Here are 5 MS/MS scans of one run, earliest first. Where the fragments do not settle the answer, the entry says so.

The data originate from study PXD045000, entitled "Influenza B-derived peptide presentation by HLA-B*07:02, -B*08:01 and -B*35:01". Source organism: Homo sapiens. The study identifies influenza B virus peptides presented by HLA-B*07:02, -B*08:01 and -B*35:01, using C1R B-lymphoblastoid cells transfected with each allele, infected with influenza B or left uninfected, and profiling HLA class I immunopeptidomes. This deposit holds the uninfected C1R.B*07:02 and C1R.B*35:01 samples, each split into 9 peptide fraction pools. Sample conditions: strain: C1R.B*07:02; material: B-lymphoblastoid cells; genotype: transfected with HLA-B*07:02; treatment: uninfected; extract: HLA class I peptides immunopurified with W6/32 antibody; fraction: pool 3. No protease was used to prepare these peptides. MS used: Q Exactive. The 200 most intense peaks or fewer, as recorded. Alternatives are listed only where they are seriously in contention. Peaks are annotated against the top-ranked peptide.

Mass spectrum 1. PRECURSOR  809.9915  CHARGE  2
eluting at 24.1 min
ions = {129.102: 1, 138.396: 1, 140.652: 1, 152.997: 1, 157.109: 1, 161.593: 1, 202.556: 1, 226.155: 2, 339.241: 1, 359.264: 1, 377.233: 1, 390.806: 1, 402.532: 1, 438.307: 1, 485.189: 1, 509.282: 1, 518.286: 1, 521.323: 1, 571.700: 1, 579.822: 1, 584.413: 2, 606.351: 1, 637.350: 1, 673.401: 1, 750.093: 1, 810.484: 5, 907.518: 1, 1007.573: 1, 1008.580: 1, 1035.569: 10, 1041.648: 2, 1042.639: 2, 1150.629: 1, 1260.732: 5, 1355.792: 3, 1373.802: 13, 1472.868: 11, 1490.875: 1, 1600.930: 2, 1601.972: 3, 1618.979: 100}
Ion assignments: 359.264 is y3 +IVK, 584.413 is y5 +PK, 606.351 is b5, 907.518 is b8 +TLS, 1035.569 is b9 +Q, 518.286 is b9²⁺, 1373.802 is b12 +PKI, 1472.868 is b13 +V, 129.102 is y1-H2O, 673.401 is y12-H2O²⁺, 509.282 is b9-H2O²⁺, 1355.792 is b12-H2O, 1007.573 is a9, 1618.979 is prec, 339.241 is int(PKI), 438.307 is int(PKIV), 1008.580 is a9 isotope
Suggested sequence: RVNHVTLSQPKIVK
How sure: 90%
Taxon: Homo sapiens
Observed mass: 1617.968 Da

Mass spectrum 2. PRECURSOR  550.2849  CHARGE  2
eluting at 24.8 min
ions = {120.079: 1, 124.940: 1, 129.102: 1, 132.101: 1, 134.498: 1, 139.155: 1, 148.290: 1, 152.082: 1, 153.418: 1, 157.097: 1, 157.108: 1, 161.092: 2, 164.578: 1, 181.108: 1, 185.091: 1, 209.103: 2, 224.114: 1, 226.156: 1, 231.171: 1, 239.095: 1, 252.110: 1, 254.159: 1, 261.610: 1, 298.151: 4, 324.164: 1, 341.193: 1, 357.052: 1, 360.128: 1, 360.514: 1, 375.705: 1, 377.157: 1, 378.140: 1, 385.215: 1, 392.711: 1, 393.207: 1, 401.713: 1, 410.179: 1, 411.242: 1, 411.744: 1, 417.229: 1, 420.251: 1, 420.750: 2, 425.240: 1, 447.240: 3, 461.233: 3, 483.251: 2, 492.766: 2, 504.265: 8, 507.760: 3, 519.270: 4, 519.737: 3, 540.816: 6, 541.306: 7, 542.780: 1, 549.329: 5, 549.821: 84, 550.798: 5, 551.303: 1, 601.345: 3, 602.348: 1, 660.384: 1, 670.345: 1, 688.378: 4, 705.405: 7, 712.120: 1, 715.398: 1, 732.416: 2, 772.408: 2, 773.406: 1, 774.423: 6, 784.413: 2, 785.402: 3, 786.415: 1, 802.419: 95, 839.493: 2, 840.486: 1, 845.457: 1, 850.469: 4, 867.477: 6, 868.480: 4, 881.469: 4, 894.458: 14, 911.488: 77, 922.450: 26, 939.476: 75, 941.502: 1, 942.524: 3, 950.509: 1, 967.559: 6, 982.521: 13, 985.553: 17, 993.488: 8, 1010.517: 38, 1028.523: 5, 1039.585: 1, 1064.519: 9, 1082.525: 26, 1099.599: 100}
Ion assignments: 161.092 is y2 +AA, 298.151 is y3 +H, 185.091 is b2 +SP, 341.193 is b3 +R, 601.345 is b5 +LF, 688.378 is b6 +S, 802.419 is b7 +N, 401.713 is b7²⁺, 939.476 is b8 +H, 1010.517 is b9 +A, 324.164 is b3-NH3, 784.413 is b7-H2O, 392.711 is b7-H2O²⁺, 922.450 is b8-NH3, 461.233 is b8-H2O²⁺, 993.488 is b9-NH3, 157.097 is a2, 660.384 is a6, 774.423 is a7, 911.488 is a8, 982.521 is a9, 181.108 is int(HA-CO), 209.103 is int(HA), 224.114 is int(NH-CO), 252.110 is int(NH), 254.159 is int(PR), 410.179 is int(SNHA), 120.079 is imm F, 602.348 is b5 isotope
Suggested sequence: SPRLFSNHAA
How sure: 99%
Taxon: Homo sapiens
Observed mass: 1098.555 Da

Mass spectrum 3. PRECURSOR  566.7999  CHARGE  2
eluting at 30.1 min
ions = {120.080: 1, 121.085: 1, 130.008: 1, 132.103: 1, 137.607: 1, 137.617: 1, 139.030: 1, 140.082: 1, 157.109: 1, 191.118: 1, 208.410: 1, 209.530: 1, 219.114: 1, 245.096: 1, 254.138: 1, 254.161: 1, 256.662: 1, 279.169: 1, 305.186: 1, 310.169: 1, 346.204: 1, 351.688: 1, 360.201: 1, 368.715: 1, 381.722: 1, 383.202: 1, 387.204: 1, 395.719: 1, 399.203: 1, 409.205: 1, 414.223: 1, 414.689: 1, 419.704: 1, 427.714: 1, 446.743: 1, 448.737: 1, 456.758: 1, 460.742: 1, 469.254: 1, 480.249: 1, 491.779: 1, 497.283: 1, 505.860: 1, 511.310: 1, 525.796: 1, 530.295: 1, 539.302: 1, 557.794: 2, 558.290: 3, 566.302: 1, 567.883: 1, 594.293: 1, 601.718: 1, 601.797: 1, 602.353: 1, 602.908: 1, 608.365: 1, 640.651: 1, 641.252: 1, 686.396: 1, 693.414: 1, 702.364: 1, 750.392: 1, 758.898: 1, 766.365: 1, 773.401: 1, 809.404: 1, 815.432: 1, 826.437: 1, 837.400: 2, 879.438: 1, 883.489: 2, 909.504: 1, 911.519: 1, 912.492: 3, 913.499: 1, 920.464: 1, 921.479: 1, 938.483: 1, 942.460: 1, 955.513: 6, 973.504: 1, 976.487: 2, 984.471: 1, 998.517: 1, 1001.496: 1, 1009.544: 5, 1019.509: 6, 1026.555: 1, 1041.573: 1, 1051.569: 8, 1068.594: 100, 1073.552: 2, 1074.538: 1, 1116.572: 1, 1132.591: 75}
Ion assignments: 132.103 is y1 +L, 279.169 is y2 +F, 594.293 is y5 +PM[Oxidation]A, 750.392 is y6 +R, 879.438 is y7 +E, 976.487 is y8 +P, 254.161 is b2 +RP, 383.202 is b3 +E, 539.302 is b4 +R, 427.714 is b7²⁺ +PM[Oxidation]A, 1001.496 is b8 +F, 530.295 is y5-CH4SO, 686.396 is y6-CH4SO, 912.492 is y8-CH4SO, 310.169 is b5-NH3²⁺, 766.365 is b6-NH3, 837.400 is b7-NH3, 984.471 is b8-NH3, 511.310 is a4, 973.504 is a8, 557.794 is prec-H2O²⁺, 558.290 is prec-NH3²⁺, 1132.591 is prec, 120.080 is imm F, 121.085 is imm F isotope, 913.499 is y8-CH4SO isotope
Suggested sequence: RPERPM[Oxidation]AFL
How sure: 60%
Observed mass: 1131.585 Da

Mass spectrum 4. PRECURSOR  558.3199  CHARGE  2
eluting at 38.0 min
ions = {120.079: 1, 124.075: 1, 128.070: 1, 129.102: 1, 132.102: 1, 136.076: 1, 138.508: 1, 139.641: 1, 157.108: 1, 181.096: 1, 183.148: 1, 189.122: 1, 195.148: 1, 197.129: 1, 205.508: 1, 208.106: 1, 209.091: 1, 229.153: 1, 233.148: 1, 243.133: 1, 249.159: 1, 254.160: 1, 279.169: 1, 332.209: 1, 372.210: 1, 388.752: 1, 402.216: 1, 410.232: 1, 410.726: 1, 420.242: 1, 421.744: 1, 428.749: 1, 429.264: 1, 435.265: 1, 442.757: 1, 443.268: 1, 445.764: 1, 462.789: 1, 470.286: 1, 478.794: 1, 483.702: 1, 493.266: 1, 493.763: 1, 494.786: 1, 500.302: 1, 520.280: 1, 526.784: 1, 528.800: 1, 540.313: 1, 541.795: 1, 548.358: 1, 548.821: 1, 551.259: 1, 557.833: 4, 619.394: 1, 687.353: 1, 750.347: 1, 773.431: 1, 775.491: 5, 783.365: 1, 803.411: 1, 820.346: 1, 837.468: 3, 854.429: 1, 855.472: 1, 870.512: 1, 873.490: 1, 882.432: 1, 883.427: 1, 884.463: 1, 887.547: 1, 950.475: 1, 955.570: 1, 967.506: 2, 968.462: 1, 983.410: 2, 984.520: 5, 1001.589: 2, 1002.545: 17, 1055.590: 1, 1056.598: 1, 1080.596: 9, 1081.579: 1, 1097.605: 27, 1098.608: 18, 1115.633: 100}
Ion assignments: 132.102 is y1 +L, 279.169 is y2 +F, 435.265 is y3 +R, 548.358 is y4 +L, 619.394 is y5 +A, 775.491 is y6 +R, 445.764 is y7²⁺ +D, 837.468 is b7, 984.520 is b8 +F, 873.490 is y7-NH3, 208.106 is b2-H2O, 209.091 is b2-NH3, 551.259 is b5-NH3, 410.232 is b7-H2O²⁺, 410.726 is b7-NH3²⁺, 967.506 is b8-NH3, 1115.633 is prec, 120.079 is imm F
Suggested sequence: QPDRALRFL
How sure: 90%
Taxon: Homo sapiens
Observed mass: 1114.625 Da

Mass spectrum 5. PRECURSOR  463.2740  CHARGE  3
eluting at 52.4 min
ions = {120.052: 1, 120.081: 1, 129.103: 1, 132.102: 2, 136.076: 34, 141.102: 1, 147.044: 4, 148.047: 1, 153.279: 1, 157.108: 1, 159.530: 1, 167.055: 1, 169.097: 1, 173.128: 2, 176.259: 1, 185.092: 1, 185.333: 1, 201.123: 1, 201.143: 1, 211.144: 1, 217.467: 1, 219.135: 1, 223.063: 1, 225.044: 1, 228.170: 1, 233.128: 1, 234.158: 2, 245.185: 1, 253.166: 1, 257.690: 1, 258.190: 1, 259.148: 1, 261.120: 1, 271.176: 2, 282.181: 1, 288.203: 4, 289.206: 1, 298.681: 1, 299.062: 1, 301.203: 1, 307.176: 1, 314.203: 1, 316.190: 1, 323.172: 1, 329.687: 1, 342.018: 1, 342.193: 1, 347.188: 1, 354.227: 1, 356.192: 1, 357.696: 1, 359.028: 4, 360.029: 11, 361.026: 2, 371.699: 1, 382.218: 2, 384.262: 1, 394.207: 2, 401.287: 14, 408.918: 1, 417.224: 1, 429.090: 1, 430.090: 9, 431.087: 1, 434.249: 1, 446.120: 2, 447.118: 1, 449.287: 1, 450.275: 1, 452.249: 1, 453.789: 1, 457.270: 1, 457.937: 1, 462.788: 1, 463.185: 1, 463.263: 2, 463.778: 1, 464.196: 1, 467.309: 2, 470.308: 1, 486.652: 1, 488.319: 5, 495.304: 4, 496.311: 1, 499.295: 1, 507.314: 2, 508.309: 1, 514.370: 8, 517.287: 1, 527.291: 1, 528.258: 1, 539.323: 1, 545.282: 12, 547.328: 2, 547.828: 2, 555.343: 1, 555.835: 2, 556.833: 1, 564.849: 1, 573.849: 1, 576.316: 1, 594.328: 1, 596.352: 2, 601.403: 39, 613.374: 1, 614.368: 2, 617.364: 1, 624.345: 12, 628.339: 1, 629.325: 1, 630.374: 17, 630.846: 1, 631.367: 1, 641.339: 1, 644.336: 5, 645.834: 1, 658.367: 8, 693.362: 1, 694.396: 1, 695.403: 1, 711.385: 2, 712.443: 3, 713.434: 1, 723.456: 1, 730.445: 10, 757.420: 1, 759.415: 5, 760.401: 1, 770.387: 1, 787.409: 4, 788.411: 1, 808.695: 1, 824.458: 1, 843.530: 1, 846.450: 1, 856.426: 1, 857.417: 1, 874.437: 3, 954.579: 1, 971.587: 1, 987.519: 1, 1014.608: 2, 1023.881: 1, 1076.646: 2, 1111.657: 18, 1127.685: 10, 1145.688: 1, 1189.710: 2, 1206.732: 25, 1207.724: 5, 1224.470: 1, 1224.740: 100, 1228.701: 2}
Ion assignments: 132.102 is y1 +L, 288.203 is y2 +R, 401.287 is y3 +I, 514.370 is y4 +L, 257.690 is y4²⁺, 601.403 is y5 +S, 301.203 is y5²⁺, 730.445 is y6 +E, 843.530 is y7 +L, 971.587 is y8 +Q, 1127.685 is y9 +R, 1224.740 is y10 +P, 408.918 is y10³⁺, 261.120 is b2 +YP, 417.224 is b3 +R, 545.282 is b4 +Q, 658.367 is b5 +L, 329.687 is b5²⁺, 787.409 is b6 +E, 394.207 is b6²⁺, 874.437 is b7 +S, 987.519 is b8 +L, 271.176 is y2-NH3, 384.262 is y3-NH3, 555.343 is y9-H2O²⁺, 555.835 is y9-NH3²⁺, 1206.732 is y10-H2O, 528.258 is b4-NH3, 641.339 is b5-NH3, 770.387 is b6-NH3, 856.426 is b7-H2O, 857.417 is b7-NH3, 233.128 is a2, 517.287 is a4, 630.374 is a5, 759.415 is a6, 846.450 is a7, 457.270 is prec-H2O³⁺, 173.128 is int(SL-CO), 201.123 is int(SL), 382.218 is int(PRQ), 470.308 is int(SLIR), 495.304 is int(PRQL), 527.291 is int(RQLE), 624.345 is int(PRQLE), 136.076 is imm Y, 289.206 is y2 isotope, 496.311 is int(PRQL) isotope, 788.411 is b6 isotope
Suggested sequence: YPRQLESLIRL
How sure: 99%
Taxon: Homo sapiens
Observed mass: 1386.800 Da